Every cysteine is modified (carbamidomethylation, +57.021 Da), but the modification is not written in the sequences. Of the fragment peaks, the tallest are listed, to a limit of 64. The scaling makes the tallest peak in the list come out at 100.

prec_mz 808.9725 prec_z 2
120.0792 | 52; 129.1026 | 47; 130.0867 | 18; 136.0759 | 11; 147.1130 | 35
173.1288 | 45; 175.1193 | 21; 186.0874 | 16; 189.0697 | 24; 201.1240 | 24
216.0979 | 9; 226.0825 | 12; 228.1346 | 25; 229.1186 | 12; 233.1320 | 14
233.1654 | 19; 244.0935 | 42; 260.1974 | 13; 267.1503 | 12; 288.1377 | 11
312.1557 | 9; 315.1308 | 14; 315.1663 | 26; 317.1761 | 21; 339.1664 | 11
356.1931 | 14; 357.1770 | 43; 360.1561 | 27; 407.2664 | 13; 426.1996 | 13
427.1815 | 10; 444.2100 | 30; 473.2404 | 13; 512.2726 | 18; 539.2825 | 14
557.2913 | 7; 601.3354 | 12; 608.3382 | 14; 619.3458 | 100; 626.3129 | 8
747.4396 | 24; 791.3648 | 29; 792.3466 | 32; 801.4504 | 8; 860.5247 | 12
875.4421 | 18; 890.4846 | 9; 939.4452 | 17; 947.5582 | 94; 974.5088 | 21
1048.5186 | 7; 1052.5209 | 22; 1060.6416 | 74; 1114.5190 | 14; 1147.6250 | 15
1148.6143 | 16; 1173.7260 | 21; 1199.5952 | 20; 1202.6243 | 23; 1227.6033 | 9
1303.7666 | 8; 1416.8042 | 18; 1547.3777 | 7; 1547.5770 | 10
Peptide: SLNELISLKPDFIK
Confidence: 0.90
Formula: C75H125N17O22
Error: +7.4 ppm
Share of listed intensity explained: 63%
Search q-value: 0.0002
Neutral mass: 1615.930 Da
Peak identities:
y1: 147.1130
y2: 260.1974
y3: 407.2664
y5: 619.3458
y6: 747.4396
y7: 860.5247
y8: 947.5582
y9: 1060.6416
y10: 1173.7260
y12: 1416.8042
b2: 201.1240
b3: 315.1663
b4: 444.2100
b5: 557.2913
y1-H2O: 129.1026
y1-NH3: 130.0867
y5-H2O: 601.3354
b4-H2O: 426.1996
b4-NH3: 427.1815
b5-H2O: 539.2825
a2: 173.1288
internal NE-CO: 216.0979
internal NE-H2O: 226.0825
internal LN: 228.1346
internal NE: 244.0935
internal LNE-H2O: 339.1664
internal LNE: 357.1770
internal PDF: 360.1561
internal PDFI: 473.2404
F immonium: 120.0792
Probable second peptide in the scan: MGVEFIESDVQSFK, 2+, precursor 808.39. Ions: b2 189.0697, b3 288.1377, y5 608.3382, y8 939.4452, y9 1052.5209, y10 1199.5952

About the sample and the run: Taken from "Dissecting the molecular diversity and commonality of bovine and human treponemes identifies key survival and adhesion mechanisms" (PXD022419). Conditions of this sample: organism: Treponema phagedenis; material: cell pellet. Enzyme: trypsin. Data acquired on Q Exactive.